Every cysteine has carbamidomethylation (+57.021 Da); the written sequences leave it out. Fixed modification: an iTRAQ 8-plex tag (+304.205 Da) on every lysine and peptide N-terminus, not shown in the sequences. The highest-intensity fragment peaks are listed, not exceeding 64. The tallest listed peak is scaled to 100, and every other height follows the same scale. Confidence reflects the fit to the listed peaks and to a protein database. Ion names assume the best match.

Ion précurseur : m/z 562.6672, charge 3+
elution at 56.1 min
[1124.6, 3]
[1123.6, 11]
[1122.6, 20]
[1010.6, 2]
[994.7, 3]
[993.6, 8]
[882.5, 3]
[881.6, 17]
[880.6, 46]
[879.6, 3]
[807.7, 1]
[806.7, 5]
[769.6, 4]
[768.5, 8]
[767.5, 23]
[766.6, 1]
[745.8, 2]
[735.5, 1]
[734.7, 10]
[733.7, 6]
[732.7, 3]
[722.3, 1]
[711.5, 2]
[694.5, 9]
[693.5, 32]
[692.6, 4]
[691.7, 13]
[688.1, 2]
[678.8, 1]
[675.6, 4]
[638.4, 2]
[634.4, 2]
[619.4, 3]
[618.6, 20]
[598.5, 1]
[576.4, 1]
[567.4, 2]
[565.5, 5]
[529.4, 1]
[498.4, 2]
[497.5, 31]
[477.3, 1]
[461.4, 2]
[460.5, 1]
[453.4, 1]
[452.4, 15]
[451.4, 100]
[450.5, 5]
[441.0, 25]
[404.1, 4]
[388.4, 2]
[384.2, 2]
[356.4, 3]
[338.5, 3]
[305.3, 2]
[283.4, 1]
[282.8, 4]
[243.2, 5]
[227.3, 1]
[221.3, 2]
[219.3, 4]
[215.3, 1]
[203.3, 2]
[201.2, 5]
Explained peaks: y1 +K = 451.4 | y2^2 +I = 282.8 | y3 +E = 693.5 | y4 +L = 806.7 | y4^2 = 404.1 | b4 = 767.5 | b4^2 = 384.2 | b5 +L = 880.6 | b5^2 = 441.0 | b6 +L = 993.6 | b6^2 = 497.5 | b7 +E = 1122.6 | b8^2 +I = 618.6 | y3-H2O = 675.6 | y3+i = 694.5 | b4+i = 768.5 | y4+i = 807.7 | b5+i = 881.6 | b6+i = 994.7 | b7+i = 1123.6
Top candidate: FDAELLEIK (confidence 99%)
Matched intensity: 73%
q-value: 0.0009
Precursor neutral mass: 1684.980 Da

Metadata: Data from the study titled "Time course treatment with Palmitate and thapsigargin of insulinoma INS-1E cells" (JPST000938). The sample was obtained from Rattus rattus. Sample details: material: INS-1E insulinoma cells; strain: INS-1E. The proteins underwent trypsin digestion. The instrument in this experiment was LTQ Orbitrap Velos; ions were fragmented by CID. Fragment m/z values are accurate only to about 0.5.